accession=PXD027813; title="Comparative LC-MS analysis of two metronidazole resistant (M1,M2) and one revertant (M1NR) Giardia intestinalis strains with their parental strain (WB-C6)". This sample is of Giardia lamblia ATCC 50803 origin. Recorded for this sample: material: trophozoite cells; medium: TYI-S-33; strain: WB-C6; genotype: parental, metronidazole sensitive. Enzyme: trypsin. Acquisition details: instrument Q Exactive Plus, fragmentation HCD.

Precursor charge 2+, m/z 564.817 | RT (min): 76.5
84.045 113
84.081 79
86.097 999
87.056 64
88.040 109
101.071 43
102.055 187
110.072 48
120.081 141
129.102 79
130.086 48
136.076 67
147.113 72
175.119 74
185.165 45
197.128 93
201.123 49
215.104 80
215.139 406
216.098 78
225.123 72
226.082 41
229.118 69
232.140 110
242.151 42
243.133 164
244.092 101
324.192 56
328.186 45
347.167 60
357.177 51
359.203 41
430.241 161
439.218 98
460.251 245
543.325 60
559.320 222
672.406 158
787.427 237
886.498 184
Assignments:
y(1)+	175.119
y(2)+	347.167
y(3)+	460.251
y(4)+	559.320
y(5)+	672.406
y(6)+	787.427
y(7)+	886.498
b(2)+	243.133
b(2)-H2O+	225.123
b(3)-H2O+	324.192
b(4)-H2O+	439.218
a(1)+	102.055
a(2)+	215.139
int(DL-CO)	201.123
int(VD)	215.104
int(DL)	229.118
int(IVD)	328.186
immonium E-H2O	84.045
immonium L/I	86.097
immonium D	88.040
Top candidate: EIVDLVLD(cam)R (likely, 75%)